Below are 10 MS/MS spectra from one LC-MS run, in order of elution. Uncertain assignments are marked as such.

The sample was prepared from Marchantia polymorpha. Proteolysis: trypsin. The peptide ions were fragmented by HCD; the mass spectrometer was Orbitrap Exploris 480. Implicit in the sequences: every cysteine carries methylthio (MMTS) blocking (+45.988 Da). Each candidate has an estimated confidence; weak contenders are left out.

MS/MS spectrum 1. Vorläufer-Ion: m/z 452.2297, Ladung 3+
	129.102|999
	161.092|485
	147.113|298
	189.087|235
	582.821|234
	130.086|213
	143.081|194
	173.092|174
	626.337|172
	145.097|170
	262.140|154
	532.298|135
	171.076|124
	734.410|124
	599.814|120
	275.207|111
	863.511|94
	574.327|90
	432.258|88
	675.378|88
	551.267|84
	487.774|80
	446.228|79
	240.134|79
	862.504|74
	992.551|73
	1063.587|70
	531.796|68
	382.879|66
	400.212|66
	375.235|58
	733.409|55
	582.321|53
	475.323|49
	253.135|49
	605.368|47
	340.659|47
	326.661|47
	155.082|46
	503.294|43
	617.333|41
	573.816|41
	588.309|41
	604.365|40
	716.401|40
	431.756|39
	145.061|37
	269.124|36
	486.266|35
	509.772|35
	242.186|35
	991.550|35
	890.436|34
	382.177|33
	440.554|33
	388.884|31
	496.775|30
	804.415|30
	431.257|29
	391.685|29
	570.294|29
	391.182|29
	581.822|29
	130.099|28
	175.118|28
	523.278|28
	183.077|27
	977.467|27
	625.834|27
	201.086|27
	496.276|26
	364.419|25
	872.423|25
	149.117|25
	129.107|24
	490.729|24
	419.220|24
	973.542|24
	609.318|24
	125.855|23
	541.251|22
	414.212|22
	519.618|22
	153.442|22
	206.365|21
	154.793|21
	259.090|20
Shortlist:
  ERQHETAQSIR 0.90
Interpreted peaks:
574.327,y5
675.378,y6
551.267,b4
446.228,precursor-H2O+++
375.235,y3
340.659,b5++
503.294,y4
269.124,b2-NH3
486.266,y4-NH3
382.177,b6-H2O++
804.415,y7
391.685,b6++ isotope
391.182,b6++
175.118,y1
490.729,b8++
414.212,b3

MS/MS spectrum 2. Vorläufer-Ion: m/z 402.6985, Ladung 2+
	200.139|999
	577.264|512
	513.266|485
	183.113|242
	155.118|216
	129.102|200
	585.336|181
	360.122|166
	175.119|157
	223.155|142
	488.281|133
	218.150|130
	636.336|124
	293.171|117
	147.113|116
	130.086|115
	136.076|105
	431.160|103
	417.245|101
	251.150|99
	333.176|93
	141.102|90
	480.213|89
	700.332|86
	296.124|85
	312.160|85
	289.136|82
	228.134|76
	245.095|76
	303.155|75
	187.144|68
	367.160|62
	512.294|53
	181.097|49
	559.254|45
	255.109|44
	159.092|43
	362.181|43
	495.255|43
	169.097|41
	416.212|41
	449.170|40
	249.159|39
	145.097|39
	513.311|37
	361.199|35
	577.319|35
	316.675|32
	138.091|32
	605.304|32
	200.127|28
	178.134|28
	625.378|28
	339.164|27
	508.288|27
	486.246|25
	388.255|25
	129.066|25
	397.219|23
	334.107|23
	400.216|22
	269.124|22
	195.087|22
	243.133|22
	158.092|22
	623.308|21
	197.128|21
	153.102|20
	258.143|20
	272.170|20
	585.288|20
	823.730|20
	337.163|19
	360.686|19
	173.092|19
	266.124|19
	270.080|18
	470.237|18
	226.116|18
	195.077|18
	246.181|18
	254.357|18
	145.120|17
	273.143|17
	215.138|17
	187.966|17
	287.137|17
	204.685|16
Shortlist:
  NLPM[Oxidation]DAK 0.85
  another sequence or form 0.15
Interpreted peaks:
200.139,a2
577.264,y5
513.266,y5-CH4SO
129.102,y1-H2O
360.122,internal-PM[Oxidation]D
218.150,y2
147.113,y1
130.086,y1-NH3
431.160,internal-PM[Oxidation]DA
333.176,y3
480.213,y4
289.136,y5++
228.134,b2
559.254,y5-H2O
416.212,y4-CH4SO
334.107,internal-M[Oxidation]DA
337.163,y6-NH3++
Likely co-fragmented peptide: HIEKDPALER (3+), giving y1 175.119, b2 251.150, y3 417.245, y4 488.281, b4 508.288, y5 585.336

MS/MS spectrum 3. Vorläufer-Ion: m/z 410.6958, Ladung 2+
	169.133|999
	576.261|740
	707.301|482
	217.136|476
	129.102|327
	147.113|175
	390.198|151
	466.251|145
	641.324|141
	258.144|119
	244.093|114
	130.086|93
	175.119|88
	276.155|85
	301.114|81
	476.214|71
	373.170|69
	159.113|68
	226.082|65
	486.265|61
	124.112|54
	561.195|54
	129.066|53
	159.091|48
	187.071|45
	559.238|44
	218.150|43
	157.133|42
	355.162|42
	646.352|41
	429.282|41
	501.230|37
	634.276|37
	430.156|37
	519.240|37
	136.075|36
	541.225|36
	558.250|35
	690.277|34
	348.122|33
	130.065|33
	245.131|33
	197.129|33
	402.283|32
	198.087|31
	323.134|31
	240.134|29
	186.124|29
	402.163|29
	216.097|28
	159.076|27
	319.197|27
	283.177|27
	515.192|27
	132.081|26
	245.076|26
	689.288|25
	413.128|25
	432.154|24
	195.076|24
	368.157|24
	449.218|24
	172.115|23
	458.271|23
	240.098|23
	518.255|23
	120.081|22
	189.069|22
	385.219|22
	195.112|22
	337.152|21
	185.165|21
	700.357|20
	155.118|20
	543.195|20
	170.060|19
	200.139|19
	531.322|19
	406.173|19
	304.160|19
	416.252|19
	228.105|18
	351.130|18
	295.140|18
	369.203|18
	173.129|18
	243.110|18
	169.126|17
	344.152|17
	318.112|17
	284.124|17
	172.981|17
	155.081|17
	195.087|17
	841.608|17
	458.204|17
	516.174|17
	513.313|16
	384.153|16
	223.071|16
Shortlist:
  LMGENEK 0.99
Interpreted peaks:
576.261,y5
707.301,y6
217.136,a2
129.102,y1-H2O
147.113,y1
390.198,y3
258.144,y2-H2O
130.086,y1-NH3
276.155,y2
301.114,internal-GEN
373.170,y3-NH3
559.238,y5-NH3
501.230,y4-H2O
430.156,internal-GENE
519.240,y4
558.250,y5-H2O
690.277,y6-NH3
245.131,b2
689.288,y6-H2O
432.154,internal-MGEN
318.112,internal-MGE

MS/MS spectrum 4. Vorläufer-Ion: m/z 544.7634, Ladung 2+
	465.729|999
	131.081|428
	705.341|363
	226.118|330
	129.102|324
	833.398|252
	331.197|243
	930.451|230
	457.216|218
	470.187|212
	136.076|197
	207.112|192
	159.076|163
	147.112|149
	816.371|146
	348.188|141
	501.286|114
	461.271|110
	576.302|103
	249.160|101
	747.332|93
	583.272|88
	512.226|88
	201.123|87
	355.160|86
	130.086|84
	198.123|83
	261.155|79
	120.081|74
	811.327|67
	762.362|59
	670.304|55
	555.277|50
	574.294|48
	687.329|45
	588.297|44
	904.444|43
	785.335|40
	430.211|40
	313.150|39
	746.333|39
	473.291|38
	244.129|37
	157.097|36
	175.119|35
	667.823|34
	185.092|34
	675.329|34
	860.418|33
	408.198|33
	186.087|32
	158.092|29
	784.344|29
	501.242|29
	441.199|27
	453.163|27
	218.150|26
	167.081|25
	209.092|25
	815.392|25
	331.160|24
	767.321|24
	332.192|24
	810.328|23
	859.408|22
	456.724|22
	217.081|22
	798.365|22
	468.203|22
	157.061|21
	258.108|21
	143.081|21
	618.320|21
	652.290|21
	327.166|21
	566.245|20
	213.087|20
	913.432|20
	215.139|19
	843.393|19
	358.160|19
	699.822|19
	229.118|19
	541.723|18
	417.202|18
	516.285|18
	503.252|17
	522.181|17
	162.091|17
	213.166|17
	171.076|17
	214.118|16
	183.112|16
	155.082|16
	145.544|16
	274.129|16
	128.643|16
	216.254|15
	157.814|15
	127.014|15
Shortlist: unidentified

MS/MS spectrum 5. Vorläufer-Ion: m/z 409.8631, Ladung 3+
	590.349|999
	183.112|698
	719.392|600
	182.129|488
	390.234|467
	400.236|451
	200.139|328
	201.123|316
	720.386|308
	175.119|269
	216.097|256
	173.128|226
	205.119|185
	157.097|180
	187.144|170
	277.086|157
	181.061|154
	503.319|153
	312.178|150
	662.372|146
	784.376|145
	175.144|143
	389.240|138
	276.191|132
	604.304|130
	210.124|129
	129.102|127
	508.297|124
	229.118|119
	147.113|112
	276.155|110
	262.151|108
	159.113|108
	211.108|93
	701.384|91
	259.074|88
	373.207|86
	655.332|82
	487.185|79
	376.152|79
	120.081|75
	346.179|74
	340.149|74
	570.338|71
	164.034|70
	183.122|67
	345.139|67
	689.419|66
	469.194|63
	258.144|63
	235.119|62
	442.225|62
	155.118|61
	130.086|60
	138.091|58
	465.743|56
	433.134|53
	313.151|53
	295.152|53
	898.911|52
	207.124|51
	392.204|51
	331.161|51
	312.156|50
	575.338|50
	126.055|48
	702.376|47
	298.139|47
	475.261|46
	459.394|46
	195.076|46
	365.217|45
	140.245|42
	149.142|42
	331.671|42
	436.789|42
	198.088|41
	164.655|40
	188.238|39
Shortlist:
  SQEVEM[Oxidation]VPHR 0.90
Interpreted peaks:
175.119,y1
216.097,b2
205.119,y3++
312.178,y2
784.376,y6
508.297,y4
655.332,y5
345.139,b3
442.225,y7++
295.152,y2-NH3
392.204,y3-NH3
198.088,b2-H2O

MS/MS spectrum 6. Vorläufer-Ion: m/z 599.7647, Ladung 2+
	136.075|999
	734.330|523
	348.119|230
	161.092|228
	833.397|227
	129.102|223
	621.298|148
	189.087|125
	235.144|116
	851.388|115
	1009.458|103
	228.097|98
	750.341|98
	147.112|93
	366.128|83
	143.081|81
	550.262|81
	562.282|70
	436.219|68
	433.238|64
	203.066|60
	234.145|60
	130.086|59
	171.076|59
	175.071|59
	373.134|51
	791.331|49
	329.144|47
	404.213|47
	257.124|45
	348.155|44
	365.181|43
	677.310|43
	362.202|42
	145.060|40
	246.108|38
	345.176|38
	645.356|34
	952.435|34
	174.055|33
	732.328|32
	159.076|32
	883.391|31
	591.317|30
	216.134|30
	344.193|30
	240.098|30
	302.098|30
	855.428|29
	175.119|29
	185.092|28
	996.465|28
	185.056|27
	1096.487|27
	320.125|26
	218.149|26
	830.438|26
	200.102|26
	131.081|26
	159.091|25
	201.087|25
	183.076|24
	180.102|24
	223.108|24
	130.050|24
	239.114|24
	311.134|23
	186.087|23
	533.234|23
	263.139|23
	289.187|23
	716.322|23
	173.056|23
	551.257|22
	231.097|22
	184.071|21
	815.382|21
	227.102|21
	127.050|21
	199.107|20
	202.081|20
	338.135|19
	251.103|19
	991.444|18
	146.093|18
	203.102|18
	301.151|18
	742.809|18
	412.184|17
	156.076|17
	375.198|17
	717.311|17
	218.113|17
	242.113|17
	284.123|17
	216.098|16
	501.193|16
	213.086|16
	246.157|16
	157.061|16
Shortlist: unassigned

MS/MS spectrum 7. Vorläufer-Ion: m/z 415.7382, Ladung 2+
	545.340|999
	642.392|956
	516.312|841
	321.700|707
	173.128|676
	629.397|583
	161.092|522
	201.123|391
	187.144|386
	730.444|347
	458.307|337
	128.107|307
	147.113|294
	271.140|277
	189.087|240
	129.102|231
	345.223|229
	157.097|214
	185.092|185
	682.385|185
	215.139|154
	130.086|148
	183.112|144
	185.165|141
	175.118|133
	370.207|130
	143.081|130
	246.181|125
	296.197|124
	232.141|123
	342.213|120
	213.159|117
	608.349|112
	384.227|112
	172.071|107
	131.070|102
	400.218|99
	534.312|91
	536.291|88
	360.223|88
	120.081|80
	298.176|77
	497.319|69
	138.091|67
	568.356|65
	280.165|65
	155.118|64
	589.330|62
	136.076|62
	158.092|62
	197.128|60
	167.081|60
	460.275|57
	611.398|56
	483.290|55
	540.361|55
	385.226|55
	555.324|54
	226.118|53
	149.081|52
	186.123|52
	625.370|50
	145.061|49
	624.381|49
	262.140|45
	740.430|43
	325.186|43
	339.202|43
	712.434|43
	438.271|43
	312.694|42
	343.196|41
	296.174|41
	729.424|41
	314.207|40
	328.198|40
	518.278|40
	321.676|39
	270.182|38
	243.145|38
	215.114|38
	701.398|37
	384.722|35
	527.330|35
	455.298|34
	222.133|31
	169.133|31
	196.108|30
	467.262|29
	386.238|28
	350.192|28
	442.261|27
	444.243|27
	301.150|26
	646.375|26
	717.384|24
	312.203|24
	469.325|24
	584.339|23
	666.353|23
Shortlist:
  TSPSLIGR 0.99
Interpreted peaks:
545.340,y5
642.392,y6
321.700,y6++
161.092,a2
458.307,y4
189.087,b2
345.223,y3
175.118,y1
232.141,y2
298.176,internal-PSL
280.165,internal-PSL-H2O
158.092,y1-NH3
625.370,y6-NH3
624.381,y6-H2O
312.694,y6-H2O++
729.424,y7
328.198,y3-NH3
215.114,y2-NH3
527.330,y5-H2O
Likely co-fragmented peptide: VTIVGNVK (2+), giving y1 147.113, b2 201.123, y2 246.181, b3 314.207, y3 360.223, y5 516.312, b6 584.339, y6 629.397, y7 730.444

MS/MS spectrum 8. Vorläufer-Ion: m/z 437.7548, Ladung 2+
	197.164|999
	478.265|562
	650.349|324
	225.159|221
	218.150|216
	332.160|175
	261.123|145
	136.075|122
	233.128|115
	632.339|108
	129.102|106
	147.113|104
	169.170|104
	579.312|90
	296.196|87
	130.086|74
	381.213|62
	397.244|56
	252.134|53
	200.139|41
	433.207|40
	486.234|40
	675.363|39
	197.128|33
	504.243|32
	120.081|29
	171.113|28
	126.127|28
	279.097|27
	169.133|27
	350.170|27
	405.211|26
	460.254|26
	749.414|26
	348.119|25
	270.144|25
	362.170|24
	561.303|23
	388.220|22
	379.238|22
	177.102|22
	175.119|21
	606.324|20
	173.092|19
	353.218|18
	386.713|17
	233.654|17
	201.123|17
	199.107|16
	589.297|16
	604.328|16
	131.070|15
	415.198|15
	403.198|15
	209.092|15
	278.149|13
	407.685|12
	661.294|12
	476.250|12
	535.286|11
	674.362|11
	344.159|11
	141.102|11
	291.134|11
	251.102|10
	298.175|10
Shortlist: unassigned

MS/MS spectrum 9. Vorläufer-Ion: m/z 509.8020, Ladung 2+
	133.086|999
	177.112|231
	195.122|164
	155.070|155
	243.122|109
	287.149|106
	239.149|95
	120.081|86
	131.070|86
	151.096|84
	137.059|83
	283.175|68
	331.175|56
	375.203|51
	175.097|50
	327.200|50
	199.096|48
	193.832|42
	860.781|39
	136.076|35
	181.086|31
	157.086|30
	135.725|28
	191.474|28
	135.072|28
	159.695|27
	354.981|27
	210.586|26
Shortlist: not identified

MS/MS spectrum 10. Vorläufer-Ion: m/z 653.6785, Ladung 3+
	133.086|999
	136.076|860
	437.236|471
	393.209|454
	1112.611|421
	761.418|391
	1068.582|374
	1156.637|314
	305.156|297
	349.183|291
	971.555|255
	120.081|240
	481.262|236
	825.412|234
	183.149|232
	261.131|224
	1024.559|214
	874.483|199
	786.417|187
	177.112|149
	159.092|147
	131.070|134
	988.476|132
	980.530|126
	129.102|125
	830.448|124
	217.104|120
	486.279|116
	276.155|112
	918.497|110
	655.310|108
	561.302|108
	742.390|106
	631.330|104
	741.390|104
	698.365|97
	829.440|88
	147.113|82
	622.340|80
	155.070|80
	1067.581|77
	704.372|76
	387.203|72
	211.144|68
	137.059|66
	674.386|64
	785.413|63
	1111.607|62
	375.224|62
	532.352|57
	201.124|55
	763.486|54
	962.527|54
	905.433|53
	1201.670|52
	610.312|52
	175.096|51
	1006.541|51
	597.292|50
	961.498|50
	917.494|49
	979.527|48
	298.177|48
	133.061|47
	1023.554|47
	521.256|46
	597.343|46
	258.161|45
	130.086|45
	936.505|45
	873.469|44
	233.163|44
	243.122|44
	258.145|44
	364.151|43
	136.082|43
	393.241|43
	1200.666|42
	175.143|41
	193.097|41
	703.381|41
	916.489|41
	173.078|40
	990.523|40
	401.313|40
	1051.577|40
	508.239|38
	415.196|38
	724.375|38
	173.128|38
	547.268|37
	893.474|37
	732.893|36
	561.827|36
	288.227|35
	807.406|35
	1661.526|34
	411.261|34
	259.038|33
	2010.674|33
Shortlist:
  KYSEFIGYPISLWVEK 0.99
Interpreted peaks:
136.076,immonium Y
761.418,y6
971.555,y8
120.081,immonium F
825.412,b7
159.092,immonium W
988.476,b8
129.102,y1-H2O
486.279,y8++
276.155,y2
655.310,b5
561.302,y4
147.113,y1
387.203,internal-SLW
674.386,y5
375.224,y3
298.177,internal-PIS
130.086,y1-NH3
258.145,y2-H2O
364.151,internal-SEF
508.239,b4
415.196,internal-WVE
807.406,b7-H2O
411.261,internal-PISL